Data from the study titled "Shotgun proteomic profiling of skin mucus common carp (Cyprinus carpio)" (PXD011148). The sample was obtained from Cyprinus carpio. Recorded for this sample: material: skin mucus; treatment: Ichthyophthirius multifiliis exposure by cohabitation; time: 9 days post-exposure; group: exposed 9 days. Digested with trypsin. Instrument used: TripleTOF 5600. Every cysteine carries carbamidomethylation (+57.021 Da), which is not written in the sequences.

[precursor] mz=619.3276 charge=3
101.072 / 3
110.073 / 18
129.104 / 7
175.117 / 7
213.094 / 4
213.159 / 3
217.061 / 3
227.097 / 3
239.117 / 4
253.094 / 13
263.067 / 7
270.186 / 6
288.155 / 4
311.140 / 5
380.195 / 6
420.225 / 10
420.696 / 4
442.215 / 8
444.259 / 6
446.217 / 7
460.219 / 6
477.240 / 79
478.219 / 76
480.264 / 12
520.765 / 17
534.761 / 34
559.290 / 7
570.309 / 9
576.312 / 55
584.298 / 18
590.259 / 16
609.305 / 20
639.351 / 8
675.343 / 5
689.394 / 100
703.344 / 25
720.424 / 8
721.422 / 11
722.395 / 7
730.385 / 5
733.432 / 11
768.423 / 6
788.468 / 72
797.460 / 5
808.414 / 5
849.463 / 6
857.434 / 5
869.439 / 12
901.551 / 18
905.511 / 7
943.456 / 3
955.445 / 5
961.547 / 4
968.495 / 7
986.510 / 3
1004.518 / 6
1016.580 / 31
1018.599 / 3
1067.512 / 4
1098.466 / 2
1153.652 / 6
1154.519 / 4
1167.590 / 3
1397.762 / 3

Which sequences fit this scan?
1. M[+15.9949]DKAQIHDIVLVGGSTR (98%)

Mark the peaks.
y1: 175.12
y4: 420.23
y5: 477.24
y6: 576.31
y7: 689.39
y8: 788.47
y9: 901.55
y10: 1016.58
y11: 1153.65
y15^2: 797.46
b2: 263.07
b5: 590.26
b6: 703.34
b8: 955.45
b8^2: 478.22
b9^2: 534.76
b10: 1167.59
b10^2: 584.30
y5-NH3: 460.22
y6-NH3: 559.29
b6-CH4SO: 639.35
b9-CH4SO: 1004.52
internal-IV: 213.16
internal-HD: 253.09
imm Q: 101.07
imm H: 110.07